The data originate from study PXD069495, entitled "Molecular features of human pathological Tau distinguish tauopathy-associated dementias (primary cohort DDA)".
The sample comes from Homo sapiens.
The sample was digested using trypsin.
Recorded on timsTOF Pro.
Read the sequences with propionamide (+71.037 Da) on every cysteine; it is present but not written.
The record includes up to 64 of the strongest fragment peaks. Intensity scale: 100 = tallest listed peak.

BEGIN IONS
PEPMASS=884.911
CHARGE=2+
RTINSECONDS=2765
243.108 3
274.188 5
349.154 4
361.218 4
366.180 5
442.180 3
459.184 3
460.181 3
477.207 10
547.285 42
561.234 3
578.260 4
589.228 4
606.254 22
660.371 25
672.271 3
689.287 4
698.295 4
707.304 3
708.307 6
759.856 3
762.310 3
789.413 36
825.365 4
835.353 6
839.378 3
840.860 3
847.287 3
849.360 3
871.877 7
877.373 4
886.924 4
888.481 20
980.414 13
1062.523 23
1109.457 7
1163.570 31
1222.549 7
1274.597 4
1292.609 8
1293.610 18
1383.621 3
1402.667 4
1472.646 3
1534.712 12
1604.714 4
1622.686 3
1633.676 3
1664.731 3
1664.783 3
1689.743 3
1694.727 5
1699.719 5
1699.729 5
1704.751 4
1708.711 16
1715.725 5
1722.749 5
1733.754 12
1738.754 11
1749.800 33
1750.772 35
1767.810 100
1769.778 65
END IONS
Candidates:
* FSNQETCVEIGESVR: secure, 99%
Formula: C73H117N21O28S | Calculated monoisotopic mass: 1767.8098 Da | Intensity explained: 43% | Bonds covered: 11 of 14 | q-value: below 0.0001 | From protein: Ribose-phosphate pyrophosphokinase 1 (PRPS1, P60891) | Residues: 35-49 | Measured neutral mass: 1767.807 Da | Stretches of unproven order: F1-S2, G11-E12, V14-R15
Peaks accounted for:
- internal NQ, 243.108
- y2, 274.188
- b3, 349.154
- y3, 361.218
- internal SNQE, 459.184
- b4-NH3, 460.181
- b4, 477.207
- y5, 547.285
- a5, 578.260
- b5-NH3, 589.228
- b5, 606.254
- y6, 660.371
- b6-H2O, 689.287
- b6, 707.304
- y7, 789.413
- y8, 888.481
- b8, 980.414
- y9, 1062.523
- b9, 1109.457
- y10, 1163.570
- b10, 1222.549
- y11-H2O, 1274.597
- y11, 1292.609
- y12-H2O, 1402.667
- y13, 1534.712
- y14-NH3, 1604.714